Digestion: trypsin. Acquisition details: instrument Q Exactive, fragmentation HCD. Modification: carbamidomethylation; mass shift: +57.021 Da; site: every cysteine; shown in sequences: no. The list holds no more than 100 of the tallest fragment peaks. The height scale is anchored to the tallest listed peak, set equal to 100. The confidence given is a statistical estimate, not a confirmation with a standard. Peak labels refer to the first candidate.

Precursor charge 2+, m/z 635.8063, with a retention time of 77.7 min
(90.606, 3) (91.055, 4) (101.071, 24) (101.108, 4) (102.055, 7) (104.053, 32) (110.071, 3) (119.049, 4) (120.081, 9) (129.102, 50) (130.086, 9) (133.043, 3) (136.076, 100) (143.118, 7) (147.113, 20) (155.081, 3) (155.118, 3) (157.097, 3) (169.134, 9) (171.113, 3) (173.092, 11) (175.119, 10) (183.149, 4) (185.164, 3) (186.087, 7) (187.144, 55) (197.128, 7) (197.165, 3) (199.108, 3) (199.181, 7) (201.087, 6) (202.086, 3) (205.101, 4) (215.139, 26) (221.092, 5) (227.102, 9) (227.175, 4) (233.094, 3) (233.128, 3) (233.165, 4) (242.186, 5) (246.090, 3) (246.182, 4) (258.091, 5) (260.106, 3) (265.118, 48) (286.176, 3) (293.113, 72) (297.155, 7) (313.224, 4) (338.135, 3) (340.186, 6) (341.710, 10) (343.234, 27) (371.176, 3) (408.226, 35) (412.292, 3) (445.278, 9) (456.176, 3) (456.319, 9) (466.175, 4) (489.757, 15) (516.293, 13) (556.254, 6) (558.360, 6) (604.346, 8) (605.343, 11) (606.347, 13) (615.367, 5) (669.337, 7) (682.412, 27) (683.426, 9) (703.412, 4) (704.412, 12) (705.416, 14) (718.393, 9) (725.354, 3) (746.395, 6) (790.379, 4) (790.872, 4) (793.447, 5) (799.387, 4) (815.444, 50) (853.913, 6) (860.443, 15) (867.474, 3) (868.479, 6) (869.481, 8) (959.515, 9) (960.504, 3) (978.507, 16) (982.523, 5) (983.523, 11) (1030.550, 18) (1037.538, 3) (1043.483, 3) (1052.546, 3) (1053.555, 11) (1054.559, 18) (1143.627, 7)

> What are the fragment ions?
147.113 y1 +K | 445.278 y5 | 558.360 y6 +I | 718.393 y7 +C | 815.444 y8 +P | 408.226 y8^2+ | 978.507 y9 +Y | 489.757 y9^2+ | 293.113 b2 +YE | 456.176 b3 +Y | 129.102 y1-H2O | 130.086 y1-NH3 | 242.186 y2-H2O | 313.224 y3-H2O | 265.118 a2 | 186.087 int. GGA | 371.176 int. PCI | 556.254 int. PCIGGA | 101.108 imm(K) | 102.055 imm(E) | 133.043 imm(C(cam)) | 136.076 imm(Y)

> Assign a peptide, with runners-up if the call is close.
YEYPCIGGAIK
Conf.: 0.90

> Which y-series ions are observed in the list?
y1, y5, y6, y7, y8 and y9.

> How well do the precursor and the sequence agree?
The computed m/z is 635.8105; the error is therefore -6.5 ppm.

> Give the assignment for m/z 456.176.
m/z: 456.176 | Ion: b3 | Description: the first 3 residues (YEY), charge 1+

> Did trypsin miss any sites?
Count: 0.